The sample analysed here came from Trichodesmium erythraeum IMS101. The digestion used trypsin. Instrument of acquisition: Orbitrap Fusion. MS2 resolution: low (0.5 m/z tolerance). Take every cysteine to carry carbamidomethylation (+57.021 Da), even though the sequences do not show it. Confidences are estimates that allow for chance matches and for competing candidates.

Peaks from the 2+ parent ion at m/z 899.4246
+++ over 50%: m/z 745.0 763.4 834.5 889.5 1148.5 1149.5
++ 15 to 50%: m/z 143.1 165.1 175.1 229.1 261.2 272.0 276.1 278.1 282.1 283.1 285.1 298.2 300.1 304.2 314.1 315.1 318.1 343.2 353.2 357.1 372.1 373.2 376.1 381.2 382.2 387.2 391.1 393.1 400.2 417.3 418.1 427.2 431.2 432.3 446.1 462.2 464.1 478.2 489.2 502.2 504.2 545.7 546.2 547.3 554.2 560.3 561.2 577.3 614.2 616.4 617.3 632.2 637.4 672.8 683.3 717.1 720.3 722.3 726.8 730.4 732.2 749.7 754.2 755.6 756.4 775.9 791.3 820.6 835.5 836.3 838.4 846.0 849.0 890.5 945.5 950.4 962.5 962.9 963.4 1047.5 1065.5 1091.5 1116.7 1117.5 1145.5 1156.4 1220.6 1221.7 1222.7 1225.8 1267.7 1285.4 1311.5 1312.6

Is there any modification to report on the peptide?
No, none.

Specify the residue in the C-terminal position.
Arginine, R.

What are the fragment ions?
{"y_2 +ER": 304.2, "y_3 +L": 417.3, "y_7": 834.5, "y_8 +Q": 962.5, "y_9 +E": 1091.5, "y_10 +G": 1148.5, "y_11 +Y": 1311.5, "b_3-H2O": 298.2, "b_6-H2O": 632.2, "b_11-H2O": 1117.5, "y_1 or a_2": 175.1, "y_7 iso1": 835.5, "y_10 iso1": 1149.5, "y_11 iso1": 1312.6}

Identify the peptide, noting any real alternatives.
#1 SDIGNYGEQGNFVLER (0.99)